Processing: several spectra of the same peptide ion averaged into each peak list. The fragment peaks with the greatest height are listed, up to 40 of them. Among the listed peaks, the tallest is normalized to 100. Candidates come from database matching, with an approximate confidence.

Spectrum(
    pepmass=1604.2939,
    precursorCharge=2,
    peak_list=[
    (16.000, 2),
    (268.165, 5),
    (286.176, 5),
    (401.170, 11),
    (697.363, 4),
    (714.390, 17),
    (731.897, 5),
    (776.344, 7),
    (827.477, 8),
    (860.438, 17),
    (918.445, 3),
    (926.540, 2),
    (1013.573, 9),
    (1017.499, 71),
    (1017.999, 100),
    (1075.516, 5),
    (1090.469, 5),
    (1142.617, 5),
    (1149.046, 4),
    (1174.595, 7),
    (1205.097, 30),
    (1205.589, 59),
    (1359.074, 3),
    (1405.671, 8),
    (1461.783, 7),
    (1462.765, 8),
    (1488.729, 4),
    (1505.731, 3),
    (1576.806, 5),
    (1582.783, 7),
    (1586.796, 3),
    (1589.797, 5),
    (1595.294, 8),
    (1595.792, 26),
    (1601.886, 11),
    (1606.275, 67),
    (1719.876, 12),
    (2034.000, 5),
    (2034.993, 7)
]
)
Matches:
* VVSLPSTDIFDAQDEEYRESVLPSNVAAR (prob. 90%)
PTMs: none | Elemental formula: C139H219N37O50 | Cleavages seen: 10 of 28 | Taxon: Escherichia coli
Fragment ions:
| m/z | ion |
|---|---|
| 268.165 | b3-H2O |
| 286.176 | b3 |
| 401.170 | int(PSTD) |
| 697.363 | y7-NH3 |
| 714.390 | y7 |
| 827.477 | y8 |
| 860.438 | y15 2+ |
| 926.540 | y9 |
| 1013.573 | y10 |
| 1017.499 | y18 2+ |
| 1017.999 | y18 2+ iso1 |
| 1142.617 | y11 |
| 1174.595 | b11 |
| 1205.097 | y21 2+ |
| 1205.589 | y21 2+ iso1 |
| 1461.783 | y13 |
| 1462.765 | y13 iso1 |
| 1488.729 | b14 |
| 1595.294 | prec-H2O 2+ |
| 1595.792 | prec-NH3 2+ |
| 1719.876 | y15 |
| 2034.000 | y18 |
| 2034.993 | y18 iso1 |

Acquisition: In terms of species, the sample is from Escherichia coli. The fragments were produced by HCD.